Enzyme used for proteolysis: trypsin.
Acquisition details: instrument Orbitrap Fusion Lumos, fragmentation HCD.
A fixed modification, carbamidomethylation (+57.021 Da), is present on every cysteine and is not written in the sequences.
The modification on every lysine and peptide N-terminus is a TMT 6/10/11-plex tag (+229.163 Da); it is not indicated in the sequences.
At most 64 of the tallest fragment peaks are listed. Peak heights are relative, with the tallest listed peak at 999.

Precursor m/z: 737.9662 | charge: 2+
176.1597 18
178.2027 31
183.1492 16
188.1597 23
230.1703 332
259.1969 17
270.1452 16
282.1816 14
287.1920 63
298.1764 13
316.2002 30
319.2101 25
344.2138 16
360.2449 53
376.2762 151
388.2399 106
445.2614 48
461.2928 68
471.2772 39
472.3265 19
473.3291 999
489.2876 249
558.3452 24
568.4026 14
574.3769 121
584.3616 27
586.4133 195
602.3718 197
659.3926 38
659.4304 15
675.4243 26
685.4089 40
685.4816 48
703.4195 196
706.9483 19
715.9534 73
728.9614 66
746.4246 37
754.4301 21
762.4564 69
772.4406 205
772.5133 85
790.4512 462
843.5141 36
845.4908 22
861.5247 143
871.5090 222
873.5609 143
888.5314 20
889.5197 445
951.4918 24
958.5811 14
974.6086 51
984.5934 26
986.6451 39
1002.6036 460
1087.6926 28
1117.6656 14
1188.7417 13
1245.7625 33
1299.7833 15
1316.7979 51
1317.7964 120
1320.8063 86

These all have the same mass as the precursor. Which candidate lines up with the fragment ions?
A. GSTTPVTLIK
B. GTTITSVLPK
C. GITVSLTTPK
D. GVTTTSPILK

Answer: B, GTTITSVLPK. Count of matched b and y ions: 4 for A, 17 for B, 8 for C and 3 for D.

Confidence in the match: 0.99
Fragment assignments: 473.3291 [y2] | 790.4512 [b6] | 1002.6036 [b8] | 889.5197 [b7] | 230.1703 [whole tag] | 489.2876 [b3] | 871.5090 [b7-H2O] | 772.4406 [b6-H2O] | 602.3718 [b4] | 703.4195 [b5] | 586.4133 [y3] | 376.2762 [y1] | 861.5247 [a7] | 873.5609 [y6] | 574.3769 [a4] | 388.2399 [b2] | 772.5133 [y5] | 762.4564 [a6] | 461.2928 [a3] | 728.9614 [p-H2O(2+)] | 287.1920 [b1] | 360.2449 [a2] | 974.6086 [a8] | 685.4816 [y4] | 685.4089 [b5-H2O] | 986.6451 [y7] | 471.2772 [b3-H2O] | 1087.6926 [y8] | 584.3616 [b4-H2O] | 675.4243 [a5] | 984.5934 [b8-H2O] | 259.1969 [a1] | 568.4026 [y3-H2O] | 1188.7417 [y9]